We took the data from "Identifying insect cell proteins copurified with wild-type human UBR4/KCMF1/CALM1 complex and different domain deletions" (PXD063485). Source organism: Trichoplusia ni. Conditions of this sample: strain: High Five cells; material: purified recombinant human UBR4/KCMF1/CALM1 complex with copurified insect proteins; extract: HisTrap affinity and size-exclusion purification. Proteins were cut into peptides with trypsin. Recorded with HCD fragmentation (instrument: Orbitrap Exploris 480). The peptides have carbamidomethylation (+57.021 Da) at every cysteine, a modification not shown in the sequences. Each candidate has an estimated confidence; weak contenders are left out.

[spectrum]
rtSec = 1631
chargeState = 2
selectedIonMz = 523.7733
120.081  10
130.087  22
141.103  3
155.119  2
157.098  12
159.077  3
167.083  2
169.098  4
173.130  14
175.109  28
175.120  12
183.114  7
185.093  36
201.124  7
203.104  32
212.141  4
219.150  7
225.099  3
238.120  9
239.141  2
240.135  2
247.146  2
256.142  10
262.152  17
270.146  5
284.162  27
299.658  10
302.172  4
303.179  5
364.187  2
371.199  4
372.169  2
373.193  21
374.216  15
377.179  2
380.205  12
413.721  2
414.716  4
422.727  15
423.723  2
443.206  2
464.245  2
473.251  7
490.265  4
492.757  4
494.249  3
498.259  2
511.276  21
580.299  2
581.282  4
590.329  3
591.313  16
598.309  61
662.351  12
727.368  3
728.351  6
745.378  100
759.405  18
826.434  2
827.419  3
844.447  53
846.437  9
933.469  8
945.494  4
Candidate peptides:
* TTVFSHAQR | confident, 99%
Mods: none; Theoretical neutral mass: 1045.5305 Da; Explained intensity: 75%; Cleavages seen: 8 of 8; Measured neutral mass: 1045.532 Da; Cleavage: one end was not made by the enzyme
Annotated peaks:
  120.081 immonium F
  173.130 int(TV-28)
  175.109 a2
  175.120 y1
  183.114 int(TV-18)
  185.093 b2-18
  201.124 int(TV)
  203.104 b2
  219.150 int(VF-28)
  225.099 int(SH)
  247.146 int(VF)
  256.142 y4(2+)
  284.162 b3-18
  299.658 y5(2+)
  302.172 b3
  303.179 y2
  364.187 y6-18(2+)
  372.169 int(FSH)
  373.193 y6(2+)
  374.216 y3
  413.721 y7-18(2+)
  422.727 y7(2+)
  443.206 int(FSHA)
  464.245 y8-18(2+)
  473.251 y8(2+)
  494.249 y4-17
  511.276 y4
  580.299 y5-18
  581.282 y5-17
  598.309 y5
  727.368 y6-18
  728.351 y6-17
  745.378 y6
  826.434 y7-18
  827.419 y7-17
  844.447 y7
  945.494 y8